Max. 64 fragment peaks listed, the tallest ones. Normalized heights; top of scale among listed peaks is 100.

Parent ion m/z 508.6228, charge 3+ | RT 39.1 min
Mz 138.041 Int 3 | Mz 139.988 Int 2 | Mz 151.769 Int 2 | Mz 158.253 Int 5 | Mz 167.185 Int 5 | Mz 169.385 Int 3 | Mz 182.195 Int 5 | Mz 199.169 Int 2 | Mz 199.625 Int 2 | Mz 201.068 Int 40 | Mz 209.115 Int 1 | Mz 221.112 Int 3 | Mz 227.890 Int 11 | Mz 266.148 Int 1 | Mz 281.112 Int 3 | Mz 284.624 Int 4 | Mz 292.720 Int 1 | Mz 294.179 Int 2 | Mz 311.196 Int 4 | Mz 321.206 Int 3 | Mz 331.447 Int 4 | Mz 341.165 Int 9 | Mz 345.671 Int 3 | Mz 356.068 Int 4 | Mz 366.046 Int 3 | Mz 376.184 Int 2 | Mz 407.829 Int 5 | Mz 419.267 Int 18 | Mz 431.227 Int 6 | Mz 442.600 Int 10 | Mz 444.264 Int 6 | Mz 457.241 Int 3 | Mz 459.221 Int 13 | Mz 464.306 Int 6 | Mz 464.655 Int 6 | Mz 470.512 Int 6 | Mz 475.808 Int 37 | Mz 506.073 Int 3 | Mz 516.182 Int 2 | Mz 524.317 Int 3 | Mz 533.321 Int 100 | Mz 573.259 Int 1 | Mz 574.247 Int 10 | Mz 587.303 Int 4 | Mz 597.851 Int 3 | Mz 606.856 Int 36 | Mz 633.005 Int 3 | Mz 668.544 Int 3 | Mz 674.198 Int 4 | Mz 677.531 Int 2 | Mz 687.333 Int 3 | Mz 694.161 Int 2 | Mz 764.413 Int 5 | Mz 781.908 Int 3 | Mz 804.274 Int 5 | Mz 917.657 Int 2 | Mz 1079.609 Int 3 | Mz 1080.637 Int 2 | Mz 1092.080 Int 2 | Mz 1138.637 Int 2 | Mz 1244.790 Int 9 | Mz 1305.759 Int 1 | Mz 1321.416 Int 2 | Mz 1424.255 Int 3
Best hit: (pyro)-QSLFDLPVRPGAIK (fairly confident)
Formula: C71H114N18O19 | Share of listed intensity explained: 53% | Bond coverage: 6 of 13 | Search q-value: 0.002 | Residues whose order the peaks leave open: Q1-S2, P7-V8, R9-K14
Peak identities:
y6++ 321.206
y8++ 419.267
y9++ 475.808
y10++ 533.321
y11++ 606.856
y12+++ 442.600
b4 459.221
b5 574.247
b6 687.333
y10-H2O++ 524.317
y11-H2O++ 597.851
a4 431.227
LFD internal 376.184

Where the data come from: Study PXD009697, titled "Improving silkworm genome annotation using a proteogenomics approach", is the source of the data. The sample was sourced from Bombyx mori. Proteolysis: trypsin. These spectra were measured on LTQ Orbitrap.